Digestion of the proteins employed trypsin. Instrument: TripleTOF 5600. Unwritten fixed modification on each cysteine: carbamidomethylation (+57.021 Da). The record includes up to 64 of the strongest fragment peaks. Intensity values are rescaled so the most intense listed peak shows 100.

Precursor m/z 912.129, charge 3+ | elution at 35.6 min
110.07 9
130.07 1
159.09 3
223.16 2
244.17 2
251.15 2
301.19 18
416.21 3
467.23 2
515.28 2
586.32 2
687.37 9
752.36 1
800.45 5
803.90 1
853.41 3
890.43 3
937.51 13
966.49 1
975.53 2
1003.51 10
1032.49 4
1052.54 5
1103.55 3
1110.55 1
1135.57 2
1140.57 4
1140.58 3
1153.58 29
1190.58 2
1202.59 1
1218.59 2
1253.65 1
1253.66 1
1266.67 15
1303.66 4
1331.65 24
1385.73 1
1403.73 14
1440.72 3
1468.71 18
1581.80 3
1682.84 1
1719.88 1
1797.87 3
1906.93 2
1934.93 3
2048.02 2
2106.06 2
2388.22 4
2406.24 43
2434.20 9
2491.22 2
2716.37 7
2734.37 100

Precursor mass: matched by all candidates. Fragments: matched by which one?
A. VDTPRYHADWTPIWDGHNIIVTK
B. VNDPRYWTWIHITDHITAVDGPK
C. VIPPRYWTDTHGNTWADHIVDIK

Result: B, VNDPRYWTWIHITDHITAVDGPK. Matched b and y fragment ions: 0 for A, 24 for B and 1 for C.

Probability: 99%
Explained peaks: 244.17 [y2]; 301.19 [y3]; 416.21 [y4]; 515.28 [y5]; 586.32 [y6]; 687.37 [y7]; 800.45 [y8]; 937.51 [y9]; 1052.54 [y10]; 1153.58 [y11]; 1266.67 [y12]; 1403.73 [y13]; 2406.24 [y20]; 1032.49 [b8]; 1331.65 [b10]; 1468.71 [b11]; 1581.80 [b12]; 1682.84 [b13]; 1797.87 [b14]; 1934.93 [b15]; 2048.02 [b16]; 1110.55 [b18++]; 2434.20 [b20]; 2491.22 [b21]; 1135.57 [y11-H2O]; 1385.73 [y13-H2O]; 2388.22 [y20-H2O]; 890.43 [b14-H2O++]; 1303.66 [a10]; 1440.72 [a11]; 1906.93 [a15]; 2734.37 [p]; 223.16 [int(IH-CO)]; 251.15 [int(IH)]; 467.23 [int(HITD)]; 110.07 [Imm-H]; 159.09 [Imm-W]